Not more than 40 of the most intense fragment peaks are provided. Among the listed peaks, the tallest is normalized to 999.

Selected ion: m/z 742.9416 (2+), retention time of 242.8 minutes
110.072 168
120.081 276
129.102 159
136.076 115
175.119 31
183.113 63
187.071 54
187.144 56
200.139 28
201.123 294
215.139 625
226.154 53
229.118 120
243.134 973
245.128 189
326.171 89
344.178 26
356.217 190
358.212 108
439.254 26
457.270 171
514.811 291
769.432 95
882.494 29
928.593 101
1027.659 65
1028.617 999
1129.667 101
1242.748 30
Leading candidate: LELTPGTMVVALLK
Estimated probability: 0.60
Also possible: anything else [0.40]
Precursor neutral mass: 1483.869 Da
Peak annotations: [(1028.62, "y10"), (243.13, "b2"), (215.14, "a2"), (514.81, "y10^2"), (356.22, "b3"), (457.27, "b4"), (129.10, "y1-18"), (1129.67, "y11"), (1242.75, "y12"), (439.25, "b4-18")]

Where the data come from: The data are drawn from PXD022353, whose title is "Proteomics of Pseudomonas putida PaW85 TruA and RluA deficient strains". Sample source (organism): Pseudomonas putida KT2440. Protease: trypsin. MS used: LTQ Orbitrap XL.